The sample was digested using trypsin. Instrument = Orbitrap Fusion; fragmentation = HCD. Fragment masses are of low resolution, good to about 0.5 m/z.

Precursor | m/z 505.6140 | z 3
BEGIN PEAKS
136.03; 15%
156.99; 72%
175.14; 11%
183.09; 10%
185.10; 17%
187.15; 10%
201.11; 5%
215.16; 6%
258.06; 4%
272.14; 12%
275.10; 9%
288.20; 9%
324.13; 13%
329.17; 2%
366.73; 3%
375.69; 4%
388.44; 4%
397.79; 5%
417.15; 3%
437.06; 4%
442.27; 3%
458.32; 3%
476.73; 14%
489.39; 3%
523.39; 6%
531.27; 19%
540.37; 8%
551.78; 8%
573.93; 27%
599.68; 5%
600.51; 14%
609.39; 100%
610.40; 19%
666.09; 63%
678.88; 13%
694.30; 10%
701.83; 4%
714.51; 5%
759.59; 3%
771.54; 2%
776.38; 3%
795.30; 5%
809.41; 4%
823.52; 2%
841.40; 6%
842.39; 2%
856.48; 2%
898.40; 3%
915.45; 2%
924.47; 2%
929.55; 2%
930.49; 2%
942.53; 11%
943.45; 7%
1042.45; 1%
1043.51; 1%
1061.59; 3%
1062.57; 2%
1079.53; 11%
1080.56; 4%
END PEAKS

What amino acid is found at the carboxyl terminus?
Arginine [R].

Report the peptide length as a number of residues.
Residues: 14.

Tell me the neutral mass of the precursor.
The calculation (m/z − 1.00728) × 3 returns 1513.820 Da.

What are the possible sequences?
SPIATIRTDSAINR - near certain, 99%

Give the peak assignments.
[(175.14, "y1"), (776.38, "y7"), (523.39, "y9 2+"), (573.93, "y10 2+"), (609.39, "y11 2+"), (666.09, "y12 2+"), (714.51, "y13 2+"), (476.73, "y13 3+"), (185.10, "b2"), (1042.45, "b10"), (272.14, "y2-NH3"), (915.45, "y8-NH3"), (600.51, "y11-H2O 2+"), (156.99, "a2 or y1-H2O")]